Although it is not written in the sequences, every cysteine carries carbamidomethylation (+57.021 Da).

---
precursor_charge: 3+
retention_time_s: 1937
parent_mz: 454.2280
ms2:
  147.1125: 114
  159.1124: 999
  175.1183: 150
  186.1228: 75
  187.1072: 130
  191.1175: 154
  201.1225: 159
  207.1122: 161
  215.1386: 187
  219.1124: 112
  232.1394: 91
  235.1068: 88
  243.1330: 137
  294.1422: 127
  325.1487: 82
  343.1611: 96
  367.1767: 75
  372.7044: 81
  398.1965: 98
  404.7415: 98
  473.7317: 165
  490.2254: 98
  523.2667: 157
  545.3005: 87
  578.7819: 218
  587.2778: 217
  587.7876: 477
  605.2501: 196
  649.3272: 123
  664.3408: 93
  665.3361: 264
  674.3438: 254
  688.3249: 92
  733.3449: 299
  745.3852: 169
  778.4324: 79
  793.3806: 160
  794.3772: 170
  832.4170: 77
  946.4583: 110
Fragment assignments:
159.11  a2
175.12  y1
187.11  b2
232.14  y2
325.15  internal-EVN-18
343.16  internal-EVN
367.18  y6(2+)
473.73  y8(2+)
490.23  y4
523.27  y9(2+)
578.78  y10-18(2+)
587.79  y10(2+)
605.25  y5
733.34  y6
832.42  y7
946.46  y8
Best hit: SVEVNVKDEEGR
Confidence: high
PTMs: none
Formula: C55H93N17O23
Intensity explained: 51%
From protein: Acyl-CoA-binding domain-containing protein 6 (Acbd6, G3H7I4)
Position in protein: 182-193
Organism: Cricetulus griseus

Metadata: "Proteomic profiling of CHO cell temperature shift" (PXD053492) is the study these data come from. Species: Cricetulus griseus. Experimental condition: strain: CHO-K1 (monoclonal antibody producing); material: cells; medium: SFM-II; treatment: 37 °C (no shift). The sample was digested using trypsin. The spectra come from Orbitrap Eclipse, and fragmentation was by HCD.